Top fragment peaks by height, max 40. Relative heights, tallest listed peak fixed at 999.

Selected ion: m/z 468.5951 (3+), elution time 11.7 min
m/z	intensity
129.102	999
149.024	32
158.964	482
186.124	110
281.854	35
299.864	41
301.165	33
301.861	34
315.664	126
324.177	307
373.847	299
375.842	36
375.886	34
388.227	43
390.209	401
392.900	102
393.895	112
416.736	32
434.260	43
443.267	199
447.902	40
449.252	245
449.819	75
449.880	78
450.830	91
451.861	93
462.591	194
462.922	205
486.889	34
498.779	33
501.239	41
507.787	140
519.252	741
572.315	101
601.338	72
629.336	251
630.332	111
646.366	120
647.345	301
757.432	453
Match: GSRLSAGKKESAGR
Match confidence: 90%
PTMs: none | Elemental formula: C56H102N22O20 | Calculated mass: 1402.7641 Da | Share of listed intensity explained: 55% | Cleavages seen: 6 of 13 | Residues whose order the peaks leave open: G1-R3, L4-A6, S11-R14
Peak assignments: 186.124: int GK; 301.165: b3; 315.664: y6-NH3++; 324.177: y6++; 388.227: y7++; 390.209: y4; 416.736: y8++; 434.260: b9-H2O++; 443.267: b9++; 462.591: precursor-H2O+++; 462.922: precursor-NH3+++; 498.779: b10-H2O++; 501.239: y5-H2O; 507.787: b10++; 519.252: y5; 572.315: b6; 601.338: a7; 629.336: b7; 647.345: y6; 757.432: b8

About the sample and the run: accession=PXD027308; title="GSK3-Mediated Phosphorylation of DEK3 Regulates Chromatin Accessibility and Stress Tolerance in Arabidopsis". Species: Arabidopsis thaliana. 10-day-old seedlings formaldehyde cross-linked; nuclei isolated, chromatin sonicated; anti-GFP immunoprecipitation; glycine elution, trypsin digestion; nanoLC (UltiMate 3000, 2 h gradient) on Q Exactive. The peptides result from digestion with trypsin. MS/MS on Q Exactive, fragmentation by HCD.